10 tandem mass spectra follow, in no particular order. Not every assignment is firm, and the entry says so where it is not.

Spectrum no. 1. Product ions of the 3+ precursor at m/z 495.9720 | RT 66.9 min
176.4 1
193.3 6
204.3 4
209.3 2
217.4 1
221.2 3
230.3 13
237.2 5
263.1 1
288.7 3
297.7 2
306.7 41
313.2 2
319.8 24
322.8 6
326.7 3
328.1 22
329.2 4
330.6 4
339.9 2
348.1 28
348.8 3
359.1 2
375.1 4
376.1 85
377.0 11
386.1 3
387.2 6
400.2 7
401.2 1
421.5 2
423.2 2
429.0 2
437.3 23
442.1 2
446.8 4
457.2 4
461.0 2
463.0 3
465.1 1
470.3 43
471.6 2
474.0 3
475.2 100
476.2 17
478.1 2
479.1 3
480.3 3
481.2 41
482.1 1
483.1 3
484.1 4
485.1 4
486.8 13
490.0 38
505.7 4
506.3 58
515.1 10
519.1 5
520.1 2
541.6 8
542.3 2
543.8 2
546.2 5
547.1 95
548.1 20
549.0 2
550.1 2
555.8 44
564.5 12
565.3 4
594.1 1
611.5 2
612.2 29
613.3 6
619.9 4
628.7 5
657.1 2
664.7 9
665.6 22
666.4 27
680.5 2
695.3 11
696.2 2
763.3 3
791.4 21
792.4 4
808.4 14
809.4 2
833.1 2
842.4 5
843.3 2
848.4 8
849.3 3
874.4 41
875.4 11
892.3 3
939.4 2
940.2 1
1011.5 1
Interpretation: [TMT6plex]-GLFPFT[Dehydrated]HVK[TMT6plex] [90%]
PTMs: a TMT 6/10/11-plex tag on the N-terminus, dehydration on T6 and a TMT 6/10/11-plex tag on K9 | Calculated mass: 1484.8910 Da | Backbone bonds with an ion: 7 of 8 | Protein match: Crk-like protein (CRKL, P46109) | Species: Homo sapiens | Residues whose order the peaks leave open: G1-L2
What each peak is: 376.1 = y1; 475.2 = y2; 612.2 = y3; 306.7 = y3^2; 695.3 = y4; 348.1 = y4^2; 842.4 = y5; 939.4 = y6; 470.3 = y6^2; 543.8 = y7^2; 400.2 = b2; 547.1 = b3; 791.4 = b5; 874.4 = b6; 1011.5 = b7; 506.3 = b7^2; 555.8 = b8^2; 457.2 = y2-H2O; 490.0 = p-H2O^3; 377.0 = y1 isotope; 401.2 = b2 isotope; 476.2 = y2 isotope; 548.1 = b3 isotope; 613.3 = y3 isotope; 696.2 = y4 isotope; 792.4 = b5 isotope; 843.3 = y5 isotope; 875.4 = b6 isotope

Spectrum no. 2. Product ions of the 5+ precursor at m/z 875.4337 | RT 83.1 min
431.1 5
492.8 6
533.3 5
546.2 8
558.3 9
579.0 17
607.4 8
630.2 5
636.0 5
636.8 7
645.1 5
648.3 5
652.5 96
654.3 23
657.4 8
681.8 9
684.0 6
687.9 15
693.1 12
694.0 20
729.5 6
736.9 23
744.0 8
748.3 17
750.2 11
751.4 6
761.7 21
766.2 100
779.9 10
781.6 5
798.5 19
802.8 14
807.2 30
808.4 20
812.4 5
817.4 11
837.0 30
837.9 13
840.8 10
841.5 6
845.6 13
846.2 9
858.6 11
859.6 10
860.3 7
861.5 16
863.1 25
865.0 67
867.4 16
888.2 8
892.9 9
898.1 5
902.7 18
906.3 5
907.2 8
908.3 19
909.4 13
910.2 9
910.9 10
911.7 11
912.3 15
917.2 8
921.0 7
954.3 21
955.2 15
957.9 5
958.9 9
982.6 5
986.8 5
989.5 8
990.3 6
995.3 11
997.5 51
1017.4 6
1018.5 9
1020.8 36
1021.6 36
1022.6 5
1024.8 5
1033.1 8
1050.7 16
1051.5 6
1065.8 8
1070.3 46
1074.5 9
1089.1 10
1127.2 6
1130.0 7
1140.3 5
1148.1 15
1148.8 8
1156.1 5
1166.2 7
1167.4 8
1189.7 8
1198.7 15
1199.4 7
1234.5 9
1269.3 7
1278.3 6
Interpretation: TK[TMT6plex]K[TMT6plex]PGAGDTAFPGTGGFSATFDYQQAFGNSTGGFDGQAR [85%]
PTMs: a TMT 6/10/11-plex tag on K2 and a TMT 6/10/11-plex tag on K3 | Calculated mass: 4372.1191 Da | Backbone bonds with an ion: 11 of 38 | Protein match: RNA-binding protein 14 (RBM14, Q96PK6) | Species: Homo sapiens | Residues whose order the peaks leave open: T1-D8, T9-D22, Y23-Q25, G28-N29, G33-F34, G36-R39
What each peak is: 431.1 = y4; 546.2 = y5; 750.2 = y7; 807.2 = y8; 908.3 = y9; 995.3 = y10; 902.7 = y17^2; 607.4 = b8^2; 997.5 = b25^3; 1020.8 = b26^3; 1070.3 = b27^3; 798.5 = b3-H2O; 751.4 = y7 isotope; 909.4 = y9 isotope

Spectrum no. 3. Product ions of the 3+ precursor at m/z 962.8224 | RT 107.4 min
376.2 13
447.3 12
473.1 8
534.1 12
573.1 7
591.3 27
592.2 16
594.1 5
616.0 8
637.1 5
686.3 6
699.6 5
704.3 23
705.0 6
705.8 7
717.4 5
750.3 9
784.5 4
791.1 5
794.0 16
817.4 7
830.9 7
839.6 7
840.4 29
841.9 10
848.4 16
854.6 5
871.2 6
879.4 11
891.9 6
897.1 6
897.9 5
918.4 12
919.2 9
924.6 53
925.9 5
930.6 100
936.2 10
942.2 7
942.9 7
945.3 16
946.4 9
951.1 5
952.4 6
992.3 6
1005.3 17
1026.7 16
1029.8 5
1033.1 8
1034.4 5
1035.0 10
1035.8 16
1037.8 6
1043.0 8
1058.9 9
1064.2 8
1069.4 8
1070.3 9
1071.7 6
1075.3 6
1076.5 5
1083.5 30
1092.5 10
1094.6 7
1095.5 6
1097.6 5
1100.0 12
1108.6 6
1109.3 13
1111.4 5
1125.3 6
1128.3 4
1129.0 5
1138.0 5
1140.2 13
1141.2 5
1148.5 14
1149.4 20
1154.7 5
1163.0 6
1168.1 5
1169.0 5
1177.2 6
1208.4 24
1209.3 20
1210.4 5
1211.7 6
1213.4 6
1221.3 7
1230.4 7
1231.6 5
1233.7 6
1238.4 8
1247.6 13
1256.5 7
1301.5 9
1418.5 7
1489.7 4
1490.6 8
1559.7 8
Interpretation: none found

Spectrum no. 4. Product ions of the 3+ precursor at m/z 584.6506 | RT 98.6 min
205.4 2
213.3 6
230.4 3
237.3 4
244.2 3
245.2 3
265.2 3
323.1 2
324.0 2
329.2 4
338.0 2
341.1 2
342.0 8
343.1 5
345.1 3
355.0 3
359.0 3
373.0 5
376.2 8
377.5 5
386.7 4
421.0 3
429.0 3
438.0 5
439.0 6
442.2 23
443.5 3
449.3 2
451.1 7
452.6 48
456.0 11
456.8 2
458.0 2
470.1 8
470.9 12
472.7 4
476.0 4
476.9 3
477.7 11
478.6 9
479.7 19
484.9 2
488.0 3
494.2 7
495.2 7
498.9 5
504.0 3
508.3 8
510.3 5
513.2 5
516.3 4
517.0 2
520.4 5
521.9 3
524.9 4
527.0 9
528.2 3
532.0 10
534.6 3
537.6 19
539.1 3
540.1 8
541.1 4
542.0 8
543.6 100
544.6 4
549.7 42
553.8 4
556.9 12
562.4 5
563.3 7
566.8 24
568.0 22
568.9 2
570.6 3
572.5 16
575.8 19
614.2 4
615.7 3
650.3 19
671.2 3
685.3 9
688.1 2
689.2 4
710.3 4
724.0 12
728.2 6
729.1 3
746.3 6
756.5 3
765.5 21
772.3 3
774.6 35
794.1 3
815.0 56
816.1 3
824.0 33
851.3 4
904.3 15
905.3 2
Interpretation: [TMT6plex]-IISAASEGGANVFTVS [90%]
PTMs: a TMT 6/10/11-plex tag on the N-terminus | Calculated mass: 1750.9304 Da | Backbone bonds with an ion: 11 of 15 | Protein match: Aspartate--tRNA ligase, cytoplasmic (DARS1, P14868) | Species: Homo sapiens | Residues whose order the peaks leave open: I1-I2, S3-A4, G9-A10, N11-V12
What each peak is: 851.3 = y9; 456.0 = b2; 614.2 = b4; 685.3 = b5; 772.3 = b6; 479.7 = b8^2; 543.6 = b10^2; 650.3 = b12^2; 724.0 = b13^2; 774.6 = b14^2; 824.0 = b15^2; 470.9 = b8-H2O^2; 765.5 = b14-H2O^2; 815.0 = b15-H2O^2; 456.8 = b2 isotope

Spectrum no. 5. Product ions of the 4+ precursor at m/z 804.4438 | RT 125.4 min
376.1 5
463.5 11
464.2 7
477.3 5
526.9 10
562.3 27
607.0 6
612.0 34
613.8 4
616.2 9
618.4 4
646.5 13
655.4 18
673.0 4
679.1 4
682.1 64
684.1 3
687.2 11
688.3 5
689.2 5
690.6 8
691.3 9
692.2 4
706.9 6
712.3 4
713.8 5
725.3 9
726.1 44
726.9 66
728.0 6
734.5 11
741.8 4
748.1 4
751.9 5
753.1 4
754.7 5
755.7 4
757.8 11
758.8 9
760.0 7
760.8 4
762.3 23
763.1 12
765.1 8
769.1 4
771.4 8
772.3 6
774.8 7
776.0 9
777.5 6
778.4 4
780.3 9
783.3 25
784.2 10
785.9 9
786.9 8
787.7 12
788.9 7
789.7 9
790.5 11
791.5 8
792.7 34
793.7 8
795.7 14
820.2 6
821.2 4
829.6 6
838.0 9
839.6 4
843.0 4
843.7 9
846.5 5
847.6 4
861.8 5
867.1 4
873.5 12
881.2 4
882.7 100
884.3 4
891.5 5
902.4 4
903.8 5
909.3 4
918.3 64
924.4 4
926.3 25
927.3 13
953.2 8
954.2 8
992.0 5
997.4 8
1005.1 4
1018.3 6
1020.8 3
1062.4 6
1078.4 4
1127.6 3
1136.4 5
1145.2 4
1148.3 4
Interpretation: none found

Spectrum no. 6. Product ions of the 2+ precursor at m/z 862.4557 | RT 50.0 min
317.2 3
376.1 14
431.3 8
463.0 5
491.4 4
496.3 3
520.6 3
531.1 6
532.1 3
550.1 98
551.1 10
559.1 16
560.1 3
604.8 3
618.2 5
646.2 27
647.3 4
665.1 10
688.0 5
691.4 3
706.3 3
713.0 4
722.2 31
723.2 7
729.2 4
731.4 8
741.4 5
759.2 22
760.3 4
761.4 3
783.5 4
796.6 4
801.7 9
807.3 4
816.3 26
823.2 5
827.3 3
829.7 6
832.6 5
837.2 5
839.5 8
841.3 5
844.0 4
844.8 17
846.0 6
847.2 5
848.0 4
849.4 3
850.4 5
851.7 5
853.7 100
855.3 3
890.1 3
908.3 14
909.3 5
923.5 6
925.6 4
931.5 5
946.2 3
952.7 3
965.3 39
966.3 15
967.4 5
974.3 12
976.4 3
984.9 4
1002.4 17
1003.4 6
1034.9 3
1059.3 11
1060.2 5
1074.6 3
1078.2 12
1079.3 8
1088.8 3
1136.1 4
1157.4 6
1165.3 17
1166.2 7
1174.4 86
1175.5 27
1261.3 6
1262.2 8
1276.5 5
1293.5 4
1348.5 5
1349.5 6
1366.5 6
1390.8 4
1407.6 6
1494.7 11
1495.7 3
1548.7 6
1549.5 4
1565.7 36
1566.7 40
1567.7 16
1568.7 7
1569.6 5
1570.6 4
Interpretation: [TMT6plex]-SNQSLGWGDSSK[TMT6plex] [99%]
PTMs: a TMT 6/10/11-plex tag on the N-terminus and a TMT 6/10/11-plex tag on K12 | Calculated mass: 1722.8943 Da | Backbone bonds with an ion: 11 of 11 | Protein match: Trinucleotide repeat-containing gene 6A protein (TNRC6A, Q8NDV7) | Species: Homo sapiens | Residues whose order the peaks leave open: none
What each peak is: 376.1 = y1; 550.1 = y3; 665.1 = y4; 722.2 = y5; 908.3 = y6; 965.3 = y7; 1165.3 = y9; 1293.5 = y10; 1407.6 = y11; 559.1 = b3; 646.2 = b4; 759.2 = b5; 816.3 = b6; 1002.4 = b7; 1059.3 = b8; 1174.4 = b9; 1261.3 = b10; 1348.5 = b11; 1276.5 = y10-NH3; 1157.4 = b9-NH3; 618.2 = a4; 974.3 = a7; 853.7 = p-H2O^2; 551.1 = y3 isotope; 560.1 = b3 isotope; 723.2 = y5 isotope; 760.3 = b5 isotope; 909.3 = y6 isotope; 966.3 = y7 isotope; 1003.4 = b7 isotope; 1060.2 = b8 isotope; 1166.2 = y9 isotope; 1175.5 = b9 isotope

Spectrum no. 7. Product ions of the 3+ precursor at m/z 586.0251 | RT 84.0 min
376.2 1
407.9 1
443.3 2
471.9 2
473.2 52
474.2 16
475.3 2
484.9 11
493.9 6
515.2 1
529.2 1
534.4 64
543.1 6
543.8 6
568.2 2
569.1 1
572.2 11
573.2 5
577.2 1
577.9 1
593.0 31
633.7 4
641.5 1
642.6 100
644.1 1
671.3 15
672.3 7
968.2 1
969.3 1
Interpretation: [TMT6plex]-DVQEIATVVVPK[TMT6plex] [85%]
PTMs: a TMT 6/10/11-plex tag on the N-terminus and a TMT 6/10/11-plex tag on K12 | Calculated mass: 1755.0548 Da | Backbone bonds with an ion: 3 of 11 | Protein match: Protein LLP homolog (LLPH, Q9BRT6) | Species: Homo sapiens | Residues whose order the peaks leave open: D1-T7, P11-K12
What each peak is: 473.2 = y2; 671.3 = y4; 493.9 = b7^2; 543.1 = b8^2; 642.6 = b10^2; 484.9 = b7-H2O^2; 534.4 = b8-H2O^2; 572.2 = y3 or b3; 593.0 = y9^2 or b9^2; 474.2 = y2 isotope; 672.3 = y4 isotope

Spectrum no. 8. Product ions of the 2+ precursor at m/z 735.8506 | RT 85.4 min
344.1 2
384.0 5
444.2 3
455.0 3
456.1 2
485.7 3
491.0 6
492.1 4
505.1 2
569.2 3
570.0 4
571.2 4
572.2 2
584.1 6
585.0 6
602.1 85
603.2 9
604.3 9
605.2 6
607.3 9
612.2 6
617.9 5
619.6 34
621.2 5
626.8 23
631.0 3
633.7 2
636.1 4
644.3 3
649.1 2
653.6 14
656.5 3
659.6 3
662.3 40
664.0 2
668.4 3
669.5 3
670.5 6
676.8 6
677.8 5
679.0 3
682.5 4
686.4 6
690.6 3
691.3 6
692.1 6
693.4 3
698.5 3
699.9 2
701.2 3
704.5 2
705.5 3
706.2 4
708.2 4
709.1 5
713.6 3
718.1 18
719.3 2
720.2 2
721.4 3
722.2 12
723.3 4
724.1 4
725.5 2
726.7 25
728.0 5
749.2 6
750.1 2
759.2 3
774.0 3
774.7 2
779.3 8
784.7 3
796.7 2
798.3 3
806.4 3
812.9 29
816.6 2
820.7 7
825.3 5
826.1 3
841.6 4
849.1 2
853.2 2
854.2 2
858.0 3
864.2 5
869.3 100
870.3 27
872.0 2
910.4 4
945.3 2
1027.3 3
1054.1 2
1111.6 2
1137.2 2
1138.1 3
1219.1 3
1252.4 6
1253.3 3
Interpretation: [TMT6plex]-TLYDFPGNDAE [99%]
PTMs: a TMT 6/10/11-plex tag on the N-terminus | Calculated mass: 1469.6877 Da | Backbone bonds with an ion: 6 of 10 | Protein match: Crk-like protein (CRKL, P46109) | Species: Homo sapiens | Residues whose order the peaks leave open: T1-L2, G7-D9, A10-E11
What each peak is: 505.1 = y5; 602.1 = y6; 749.2 = y7; 864.2 = y8; 1027.3 = y9; 444.2 = b2; 607.3 = b3; 722.2 = b4; 869.3 = b5; 1252.4 = b9; 584.1 = y6-H2O; 726.7 = p-H2O^2; 603.2 = y6 isotope; 723.3 = b4 isotope; 750.1 = y7 isotope; 870.3 = b5 isotope; 1253.3 = b9 isotope

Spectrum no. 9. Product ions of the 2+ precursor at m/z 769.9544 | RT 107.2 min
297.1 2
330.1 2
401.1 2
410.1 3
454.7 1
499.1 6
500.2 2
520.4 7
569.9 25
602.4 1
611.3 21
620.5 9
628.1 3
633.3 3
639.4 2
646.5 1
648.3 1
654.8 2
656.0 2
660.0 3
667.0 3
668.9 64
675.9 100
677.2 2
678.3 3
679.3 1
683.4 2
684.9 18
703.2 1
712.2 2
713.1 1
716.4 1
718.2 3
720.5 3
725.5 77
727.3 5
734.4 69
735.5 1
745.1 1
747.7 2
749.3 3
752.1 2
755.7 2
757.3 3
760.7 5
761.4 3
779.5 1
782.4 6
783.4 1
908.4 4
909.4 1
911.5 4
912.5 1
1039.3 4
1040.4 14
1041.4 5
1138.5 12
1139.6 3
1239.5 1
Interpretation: [TMT6plex]-LLQVVEEPQALA [70%]
What each peak is: 499.1 = y5; 628.1 = y6; 757.3 = y7; 683.4 = b4; 782.4 = b5; 911.5 = b6; 1040.4 = b7; 611.3 = y6-NH3; 500.2 = y5 isotope; 783.4 = b5 isotope; 912.5 = b6 isotope; 1041.4 = b7 isotope

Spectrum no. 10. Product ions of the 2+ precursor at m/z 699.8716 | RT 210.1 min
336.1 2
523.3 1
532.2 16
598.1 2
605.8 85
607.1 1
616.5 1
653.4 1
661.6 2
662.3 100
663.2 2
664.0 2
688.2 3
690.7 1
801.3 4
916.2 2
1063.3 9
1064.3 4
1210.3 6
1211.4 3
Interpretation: [TMT6plex]-ESEIIDFFLG [90%]
PTMs: a TMT 6/10/11-plex tag on the N-terminus | Calculated mass: 1397.7281 Da | Backbone bonds with an ion: 5 of 9 | Protein match: Small ribosomal subunit protein uS5 (RPS2, P15880) | Species: Homo sapiens | Residues whose order the peaks leave open: E1-I4, L9-G10
What each peak is: 336.1 = y3; 598.1 = y5; 688.2 = b4; 801.3 = b5; 916.2 = b6; 1063.3 = b7; 532.2 = b7^2; 1210.3 = b8; 1064.3 = b7 isotope; 1211.4 = b8 isotope

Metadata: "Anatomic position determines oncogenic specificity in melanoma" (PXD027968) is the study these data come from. Species of origin: Homo sapiens. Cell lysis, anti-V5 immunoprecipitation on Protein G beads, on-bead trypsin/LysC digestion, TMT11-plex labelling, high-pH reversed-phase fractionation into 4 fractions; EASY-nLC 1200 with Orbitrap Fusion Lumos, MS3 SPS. The sample: strain: WM3918; material: melanoma cells; genotype: CRKL overexpression; extract: anti-V5 immunoprecipitation; multiplexed groups: V5-tagged CRKL bait (6 replicates) and untagged CRKL control (5 replicates). Proteins were proteolysed with trypsin. For these measurements the instrument was Orbitrap Fusion Lumos and fragmentation was done by CID. Low-resolution MS/MS; allow 0.5 m/z on fragment masses.